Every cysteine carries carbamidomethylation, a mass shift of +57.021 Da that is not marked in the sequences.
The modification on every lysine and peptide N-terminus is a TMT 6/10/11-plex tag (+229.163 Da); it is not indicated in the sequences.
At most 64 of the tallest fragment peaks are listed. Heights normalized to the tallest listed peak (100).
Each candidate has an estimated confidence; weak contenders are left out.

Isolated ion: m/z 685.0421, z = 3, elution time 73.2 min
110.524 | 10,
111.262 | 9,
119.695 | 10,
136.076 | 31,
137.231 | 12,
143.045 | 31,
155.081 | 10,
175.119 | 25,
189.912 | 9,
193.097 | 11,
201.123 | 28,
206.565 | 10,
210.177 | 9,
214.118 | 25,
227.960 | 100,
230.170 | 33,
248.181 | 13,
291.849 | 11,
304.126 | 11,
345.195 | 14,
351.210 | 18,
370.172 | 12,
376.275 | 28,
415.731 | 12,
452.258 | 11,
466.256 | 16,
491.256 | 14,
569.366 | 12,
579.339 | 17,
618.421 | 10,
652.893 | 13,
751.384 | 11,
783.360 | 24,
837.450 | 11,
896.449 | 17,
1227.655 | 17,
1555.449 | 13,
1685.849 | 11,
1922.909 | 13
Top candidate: SRLDETIILYETSQR
Confidence: high, 99%
Mods: only the fixed ones
Elemental formula: C86[13C]4H150N23[15N]O30
Error: -0.5 ppm
Explained intensity: 32%
Backbone bonds with an ion: 7 of 14
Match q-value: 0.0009
Protein match: Paramyosin, long form (Prm, P35415)
Location: 387-401
Species: Drosophila melanogaster
Precursor neutral mass: 2052.104 Da
Order not shown by the fragments: S1-D4, Y10-E11, T12-Q14
Ions assigned: 136.08: immonium Y, 175.12: y1+, 230.17: whole tag, 351.21: b4++, 415.73: b5++, 466.26: b6++, 491.26: y4+, 569.37: b3-NH3+, 579.34: b8++, 783.36: y6+, 896.45: y7+

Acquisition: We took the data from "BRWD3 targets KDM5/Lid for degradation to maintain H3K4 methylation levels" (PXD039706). organism=Drosophila melanogaster. Sample conditions: material: embryos; time: 18-24 h after egg laying; extract: anti-HA immunoprecipitation; mixed conditions: BRWD3-HA IP and Oregon-R control IP, 3 replicates each. The digesting enzyme was trypsin. Spectra from Orbitrap Fusion, fragmentation method HCD.